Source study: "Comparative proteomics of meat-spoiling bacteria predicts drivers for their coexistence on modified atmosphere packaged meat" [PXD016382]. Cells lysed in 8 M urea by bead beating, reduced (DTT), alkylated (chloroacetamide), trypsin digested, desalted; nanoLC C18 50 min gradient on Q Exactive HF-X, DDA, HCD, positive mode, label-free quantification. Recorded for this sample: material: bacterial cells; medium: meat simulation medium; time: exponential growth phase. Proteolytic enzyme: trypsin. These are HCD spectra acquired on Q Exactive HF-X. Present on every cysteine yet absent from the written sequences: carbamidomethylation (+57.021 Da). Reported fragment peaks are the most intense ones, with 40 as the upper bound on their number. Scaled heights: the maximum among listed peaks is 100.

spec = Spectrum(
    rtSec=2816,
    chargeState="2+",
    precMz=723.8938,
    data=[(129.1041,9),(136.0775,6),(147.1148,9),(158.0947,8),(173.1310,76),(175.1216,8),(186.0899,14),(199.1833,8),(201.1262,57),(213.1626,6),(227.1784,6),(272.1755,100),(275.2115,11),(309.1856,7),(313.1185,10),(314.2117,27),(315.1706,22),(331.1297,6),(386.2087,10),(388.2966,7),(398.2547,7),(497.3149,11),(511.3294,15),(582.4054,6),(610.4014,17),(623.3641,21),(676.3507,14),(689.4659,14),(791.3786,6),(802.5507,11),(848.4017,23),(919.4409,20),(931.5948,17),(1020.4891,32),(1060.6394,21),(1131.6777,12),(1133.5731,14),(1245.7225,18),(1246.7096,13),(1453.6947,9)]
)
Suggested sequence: TVIITAGN[+0.9840]GAFEPR
Estimated confidence: 0.99
PTMs: deamidation on N8
Elemental formula: C64H103N17O21
Monoisotopic mass: 1445.7514 Da
Mass error: +14.9 ppm
Intensity explained: 57%
Order not fixed by the main ion series: T1-V2, G9-E12
Annotation: 158.0947: y1-NH3, 173.1310: a2, 175.1216: y1, 199.1833: internal II-CO, 201.1262: b2, 213.1626: internal VI, 227.1784: internal II, 272.1755: y2, 314.2117: b3, 676.3507: y6, 791.3786: y7, 848.4017: y8, 919.4409: y9, 1020.4891: y10, 1133.5731: y11